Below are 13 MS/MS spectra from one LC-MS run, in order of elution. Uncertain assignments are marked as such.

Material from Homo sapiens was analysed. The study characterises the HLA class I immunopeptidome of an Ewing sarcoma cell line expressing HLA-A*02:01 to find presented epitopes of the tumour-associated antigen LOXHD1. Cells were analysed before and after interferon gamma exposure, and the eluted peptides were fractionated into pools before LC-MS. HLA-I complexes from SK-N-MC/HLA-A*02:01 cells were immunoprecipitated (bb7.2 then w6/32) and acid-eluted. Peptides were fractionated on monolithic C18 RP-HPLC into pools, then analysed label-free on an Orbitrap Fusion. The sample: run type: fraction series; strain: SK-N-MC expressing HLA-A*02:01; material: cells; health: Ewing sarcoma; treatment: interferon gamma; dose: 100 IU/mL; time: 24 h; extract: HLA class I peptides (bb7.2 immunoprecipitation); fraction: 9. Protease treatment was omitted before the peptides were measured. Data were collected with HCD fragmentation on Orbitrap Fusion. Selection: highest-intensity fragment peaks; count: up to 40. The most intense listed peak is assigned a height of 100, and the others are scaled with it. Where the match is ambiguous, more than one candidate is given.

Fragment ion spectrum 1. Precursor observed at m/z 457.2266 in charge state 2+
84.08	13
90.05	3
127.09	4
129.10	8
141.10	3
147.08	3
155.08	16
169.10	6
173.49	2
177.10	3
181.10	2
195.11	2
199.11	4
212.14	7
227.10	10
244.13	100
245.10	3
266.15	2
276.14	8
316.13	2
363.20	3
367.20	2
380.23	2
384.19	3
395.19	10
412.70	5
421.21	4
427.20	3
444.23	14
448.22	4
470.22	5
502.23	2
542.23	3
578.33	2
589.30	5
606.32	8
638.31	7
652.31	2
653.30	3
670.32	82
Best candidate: KM[+15.9949]PAPEPGA
Reliability: 99%
Explained peaks: 90.05 is y(1), 147.08 is y(2), 244.13 is y(3), 470.22 is y(5), 638.31 is y(7), 276.14 is b(2), 444.23 is b(4), 670.32 is b(6), 384.19 is b(7)++, 412.70 is b(8)++, 212.14 is b(2)-CH4SO, 380.23 is b(4)-CH4SO, 427.20 is b(4)-NH3, 606.32 is b(6)-CH4SO, 652.31 is b(6)-H2O, 653.30 is b(6)-NH3, 448.22 is parent-H2O++, 127.09 is internal-PG-CO, 141.10 is internal-PA-CO, 155.08 is internal-PG, 169.10 is internal-PA, 199.11 is internal-PE-CO, 227.10 is internal-PE, 245.10 is internal-M[+15.9949]P, 266.15 is internal-PAP, 316.13 is internal-M[+15.9949]PA, 395.19 is internal-PAPE, 84.08 is imm. K-NH3

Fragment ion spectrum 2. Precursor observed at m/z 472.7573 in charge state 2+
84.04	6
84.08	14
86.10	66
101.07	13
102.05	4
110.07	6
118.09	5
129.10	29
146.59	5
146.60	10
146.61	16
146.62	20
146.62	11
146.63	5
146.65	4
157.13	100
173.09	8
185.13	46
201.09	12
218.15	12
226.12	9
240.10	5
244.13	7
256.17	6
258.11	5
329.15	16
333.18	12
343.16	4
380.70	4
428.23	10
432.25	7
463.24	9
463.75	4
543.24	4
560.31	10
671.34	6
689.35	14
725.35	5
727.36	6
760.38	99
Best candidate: AIAEQVDKA
Reliability: 99%
Explained peaks: 218.15 is y(2), 333.18 is y(3), 432.25 is y(4), 560.31 is y(5), 689.35 is y(6), 760.38 is y(7), 380.70 is y(7)++, 185.13 is b(2), 256.17 is b(3), 727.36 is b(7), 428.23 is b(8)++, 671.34 is y(6)-H2O, 157.13 is a(2), 173.09 is internal-AE-CO, 201.09 is internal-AE, 240.10 is internal-EQ-H2O, 244.13 is internal-DK, 258.11 is internal-EQ, 329.15 is internal-AEQ, 343.16 is internal-QVD, 84.04 is imm. E-H2O, 84.08 is imm. K-NH3, 86.10 is imm. L/I, 101.07 is imm. Q, 102.05 is imm. E

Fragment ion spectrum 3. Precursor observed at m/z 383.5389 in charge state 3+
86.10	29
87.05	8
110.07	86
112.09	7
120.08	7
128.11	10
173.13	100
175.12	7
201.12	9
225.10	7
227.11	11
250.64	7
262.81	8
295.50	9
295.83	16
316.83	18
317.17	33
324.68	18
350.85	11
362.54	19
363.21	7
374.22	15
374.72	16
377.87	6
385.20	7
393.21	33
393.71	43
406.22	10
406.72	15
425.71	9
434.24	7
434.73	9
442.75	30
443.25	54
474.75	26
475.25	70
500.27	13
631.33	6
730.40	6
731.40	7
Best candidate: SLHSRFM[+15.9949]RV
Reliability: 80%
Not ruled out: another sequence or form (20%)
Explained peaks: 406.22 is y(6)++, 474.75 is y(7)++, 316.83 is y(7)+++, 201.12 is b(2), 374.22 is y(6)-CH4SO++, 442.75 is y(7)-CH4SO++, 173.13 is a(2), 377.87 is parent-NH3+++, 86.10 is imm. L/I, 110.07 is imm. H, 112.09 is imm. R-NH3, 120.08 is imm. F

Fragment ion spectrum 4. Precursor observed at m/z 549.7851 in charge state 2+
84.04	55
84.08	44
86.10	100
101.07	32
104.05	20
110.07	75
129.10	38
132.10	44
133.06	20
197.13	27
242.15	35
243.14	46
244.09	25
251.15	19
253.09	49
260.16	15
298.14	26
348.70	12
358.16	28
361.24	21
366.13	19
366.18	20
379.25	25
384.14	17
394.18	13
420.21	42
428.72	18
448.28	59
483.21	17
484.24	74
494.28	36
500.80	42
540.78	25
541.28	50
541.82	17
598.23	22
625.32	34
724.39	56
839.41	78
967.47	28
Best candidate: KLHDMVDQL
Reliability: 99%
Explained peaks: 132.10 is y(1), 260.16 is y(2), 379.25 is b(3), 494.28 is b(4), 625.32 is b(5), 724.39 is b(6), 839.41 is b(7), 420.21 is b(7)++, 967.47 is b(8), 484.24 is b(8)++, 242.15 is y(2)-H2O, 243.14 is y(2)-NH3, 358.16 is y(3)-NH3, 361.24 is b(3)-H2O, 540.78 is parent-H2O++, 541.28 is parent-NH3++, 244.09 is internal-DQ, 251.15 is internal-LH, 253.09 is internal-HD, 366.18 is internal-LHD, 384.14 is internal-HDM, 483.21 is internal-HDMV, 84.04 is imm. Q-NH3, 84.08 is imm. K-NH3, 86.10 is imm. L/I, 101.07 is imm. Q, 104.05 is imm. M, 110.07 is imm. H

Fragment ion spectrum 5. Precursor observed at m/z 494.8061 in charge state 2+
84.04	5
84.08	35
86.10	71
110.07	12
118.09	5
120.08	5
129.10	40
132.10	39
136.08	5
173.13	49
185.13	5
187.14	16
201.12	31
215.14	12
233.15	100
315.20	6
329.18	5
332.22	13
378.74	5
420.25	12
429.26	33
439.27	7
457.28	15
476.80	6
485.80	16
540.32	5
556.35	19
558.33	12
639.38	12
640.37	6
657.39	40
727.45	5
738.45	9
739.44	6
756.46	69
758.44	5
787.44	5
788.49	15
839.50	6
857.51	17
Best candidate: SLKQTVVTL
Reliability: 99%
Explained peaks: 132.10 is y(1), 233.15 is y(2), 332.22 is y(3), 788.49 is y(7), 201.12 is b(2), 457.28 is b(4), 558.33 is b(5), 657.39 is b(6), 756.46 is b(7), 378.74 is b(7)++, 857.51 is b(8), 429.26 is b(8)++, 215.14 is y(2)-H2O, 439.27 is b(4)-H2O, 540.32 is b(5)-H2O, 639.38 is b(6)-H2O, 640.37 is b(6)-NH3, 738.45 is b(7)-H2O, 739.44 is b(7)-NH3, 839.50 is b(8)-H2O, 420.25 is b(8)-H2O++, 173.13 is a(2), 485.80 is parent-H2O++, 329.18 is internal-QTV, 84.04 is imm. Q-NH3, 84.08 is imm. K-NH3, 86.10 is imm. L/I

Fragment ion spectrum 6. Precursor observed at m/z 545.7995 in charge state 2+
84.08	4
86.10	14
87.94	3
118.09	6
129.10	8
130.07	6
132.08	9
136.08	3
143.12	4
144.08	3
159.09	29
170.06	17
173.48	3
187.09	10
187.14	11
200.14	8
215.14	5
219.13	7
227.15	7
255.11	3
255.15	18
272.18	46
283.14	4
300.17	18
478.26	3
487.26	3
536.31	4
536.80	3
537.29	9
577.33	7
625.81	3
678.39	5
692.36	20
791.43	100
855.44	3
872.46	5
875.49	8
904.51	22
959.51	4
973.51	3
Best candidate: WIVDRTTTV
Reliability: 99%
Explained peaks: 118.09 is y(1), 219.13 is y(2), 577.33 is y(5), 692.36 is y(6), 791.43 is y(7), 904.51 is y(8), 300.17 is b(2), 872.46 is b(7), 973.51 is b(8), 487.26 is b(8)++, 855.44 is b(7)-NH3, 478.26 is b(8)-H2O++, 272.18 is a(2), 537.29 is parent-NH3++, 86.10 is imm. L/I, 159.09 is imm. W

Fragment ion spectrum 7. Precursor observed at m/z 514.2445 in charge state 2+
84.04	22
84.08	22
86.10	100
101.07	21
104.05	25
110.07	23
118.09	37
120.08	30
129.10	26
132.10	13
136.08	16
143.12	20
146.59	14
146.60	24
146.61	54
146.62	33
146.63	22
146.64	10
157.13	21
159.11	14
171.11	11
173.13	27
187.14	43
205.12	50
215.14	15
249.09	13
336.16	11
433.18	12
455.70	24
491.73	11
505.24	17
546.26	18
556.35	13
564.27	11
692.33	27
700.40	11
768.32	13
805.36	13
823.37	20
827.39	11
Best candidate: TM[+15.9949]TTIQMSV
Reliability: 99%
Explained peaks: 118.09 is y(1), 205.12 is y(2), 336.16 is y(3), 249.09 is b(2), 564.27 is b(5), 692.33 is b(6), 823.37 is b(7), 433.18 is b(4)-H2O, 546.26 is b(5)-H2O, 805.36 is b(7)-H2O, 505.24 is parent-H2O++, 84.04 is imm. Q-NH3, 86.10 is imm. L/I, 101.07 is imm. Q, 104.05 is imm. M

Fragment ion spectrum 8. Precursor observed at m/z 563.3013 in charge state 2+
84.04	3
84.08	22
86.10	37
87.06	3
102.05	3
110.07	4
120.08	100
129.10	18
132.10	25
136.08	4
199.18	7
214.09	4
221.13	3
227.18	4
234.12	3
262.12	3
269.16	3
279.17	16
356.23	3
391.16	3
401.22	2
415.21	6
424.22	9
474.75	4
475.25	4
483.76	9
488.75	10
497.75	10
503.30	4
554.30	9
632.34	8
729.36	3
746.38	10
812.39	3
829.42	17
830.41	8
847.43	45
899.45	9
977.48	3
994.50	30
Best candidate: KLNFENTFL
Reliability: 99%
Explained peaks: 132.10 is y(1), 279.17 is y(2), 356.23 is b(3), 503.30 is b(4), 632.34 is b(5), 746.38 is b(6), 847.43 is b(7), 424.22 is b(7)++, 994.50 is b(8), 497.75 is b(8)++, 729.36 is b(6)-NH3, 829.42 is b(7)-H2O, 830.41 is b(7)-NH3, 415.21 is b(7)-H2O++, 977.48 is b(8)-NH3, 488.75 is b(8)-H2O++, 554.30 is parent-H2O++, 234.12 is internal-NF-CO, 262.12 is internal-NF, 391.16 is internal-NFE, 84.04 is imm. E-H2O, 84.08 is imm. K-NH3, 86.10 is imm. L/I, 87.06 is imm. N, 102.05 is imm. E, 120.08 is imm. F

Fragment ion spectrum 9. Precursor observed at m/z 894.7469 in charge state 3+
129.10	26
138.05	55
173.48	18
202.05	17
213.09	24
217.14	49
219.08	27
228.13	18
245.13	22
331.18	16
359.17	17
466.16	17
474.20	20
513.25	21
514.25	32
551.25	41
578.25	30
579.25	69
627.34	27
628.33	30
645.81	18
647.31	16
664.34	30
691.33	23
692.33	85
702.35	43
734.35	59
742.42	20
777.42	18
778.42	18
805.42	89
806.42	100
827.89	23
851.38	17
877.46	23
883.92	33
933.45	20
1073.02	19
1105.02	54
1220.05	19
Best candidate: MLNDPDMVLADPATEDTFRM[+15.9949]DRL
Reliability: 90%
Explained peaks: 734.35 is y(12)++, 883.92 is y(15)++, 933.45 is y(16)++, 1105.02 is y(19)++, 245.13 is b(2), 359.17 is b(3), 474.20 is b(4), 702.35 is y(12)-CH4SO++, 1073.02 is y(19)-CH4SO++, 217.14 is a(2), 331.18 is a(3)

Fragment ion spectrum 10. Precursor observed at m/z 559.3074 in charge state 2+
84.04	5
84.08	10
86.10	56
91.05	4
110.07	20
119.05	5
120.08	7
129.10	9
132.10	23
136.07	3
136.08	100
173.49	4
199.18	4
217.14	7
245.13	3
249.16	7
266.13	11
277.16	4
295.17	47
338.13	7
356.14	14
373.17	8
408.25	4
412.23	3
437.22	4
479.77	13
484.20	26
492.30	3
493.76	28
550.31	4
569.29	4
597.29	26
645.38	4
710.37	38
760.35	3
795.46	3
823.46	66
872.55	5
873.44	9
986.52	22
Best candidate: SMHQILLYL
Reliability: 99%
Explained peaks: 132.10 is y(1), 295.17 is y(2), 408.25 is y(3), 356.14 is b(3), 484.20 is b(4), 597.29 is b(5), 710.37 is b(6), 823.46 is b(7), 412.23 is b(7)++, 986.52 is b(8), 493.76 is b(8)++, 277.16 is y(2)-H2O, 338.13 is b(3)-H2O, 569.29 is a(5), 795.46 is a(7), 550.31 is parent-H2O++, 266.13 is internal-HQ, 492.30 is internal-HQIL, 84.04 is imm. Q-NH3, 86.10 is imm. L/I, 110.07 is imm. H, 136.08 is imm. Y

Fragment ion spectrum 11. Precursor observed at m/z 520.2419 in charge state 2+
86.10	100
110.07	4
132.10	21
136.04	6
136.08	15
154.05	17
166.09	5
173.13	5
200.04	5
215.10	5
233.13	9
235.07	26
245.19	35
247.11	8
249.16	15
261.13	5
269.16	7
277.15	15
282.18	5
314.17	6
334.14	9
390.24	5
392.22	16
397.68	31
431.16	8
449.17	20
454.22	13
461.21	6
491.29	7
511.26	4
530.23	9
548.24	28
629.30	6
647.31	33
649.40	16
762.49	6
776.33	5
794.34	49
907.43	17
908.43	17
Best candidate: SLEEFMANV
Reliability: 60%
Not ruled out: another sequence or form (40%)
Explained peaks: 215.10 is y(2)-NH3, 173.13 is a(2), 86.10 is imm. L/I

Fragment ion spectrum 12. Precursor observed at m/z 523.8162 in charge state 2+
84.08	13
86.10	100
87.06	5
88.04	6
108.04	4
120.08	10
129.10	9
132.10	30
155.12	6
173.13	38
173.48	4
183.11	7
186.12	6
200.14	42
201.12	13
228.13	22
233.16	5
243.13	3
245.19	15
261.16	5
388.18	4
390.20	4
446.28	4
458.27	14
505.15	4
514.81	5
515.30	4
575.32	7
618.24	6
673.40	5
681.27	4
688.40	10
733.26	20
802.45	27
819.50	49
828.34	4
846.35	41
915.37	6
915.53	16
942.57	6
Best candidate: NLGKFLELL
Reliability: 65%
Not ruled out: NLKGFIEII (35%)
The evidence is split between these peptides.
Explained peaks under the best match: 132.10 is y(1), 245.19 is y(2), 819.50 is y(7), 228.13 is b(2), 673.40 is b(6), 802.45 is b(7), 915.53 is b(8), 458.27 is b(8)++, 87.06 is a(1), 200.14 is a(2), 514.81 is parent-H2O++, 515.30 is parent-NH3++, 186.12 is internal-GK, 233.16 is internal-FL-CO, 243.13 is internal-LE, 261.16 is internal-FL, 390.20 is internal-FLE, 446.28 is internal-LGKF, 84.08 is imm. K-NH3, 86.10 is imm. L/I, 120.08 is imm. F

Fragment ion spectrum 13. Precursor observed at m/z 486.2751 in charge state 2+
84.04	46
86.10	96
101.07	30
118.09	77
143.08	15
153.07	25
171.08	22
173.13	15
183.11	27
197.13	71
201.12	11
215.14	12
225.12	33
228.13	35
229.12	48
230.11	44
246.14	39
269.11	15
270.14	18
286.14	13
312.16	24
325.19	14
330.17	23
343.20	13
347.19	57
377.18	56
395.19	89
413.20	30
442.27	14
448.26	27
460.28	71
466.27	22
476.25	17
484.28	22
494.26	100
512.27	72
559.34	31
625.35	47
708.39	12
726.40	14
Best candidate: [-17.0265]-QLSTVITQV
Reliability: 99%
Explained peaks: 118.09 is y(1), 246.14 is y(2), 347.19 is y(3), 460.28 is y(4), 559.34 is y(5), 225.12 is b(2), 312.16 is b(3), 413.20 is b(4), 512.27 is b(5), 625.35 is b(6), 726.40 is b(7), 228.13 is y(2)-H2O, 229.12 is y(2)-NH3, 330.17 is y(3)-NH3, 442.27 is y(4)-H2O, 395.19 is b(4)-H2O, 494.26 is b(5)-H2O, 708.39 is b(7)-H2O, 84.04 is a(1), 197.13 is a(2), 484.28 is a(5), 173.13 is internal-LS-CO, 183.11 is internal-LS-H2O, 201.12 is internal-LS, 215.14 is internal-IT, 230.11 is internal-TQ, 325.19 is internal-ITQ-H2O, 343.20 is internal-ITQ, 86.10 is imm. L/I, 101.07 is imm. Q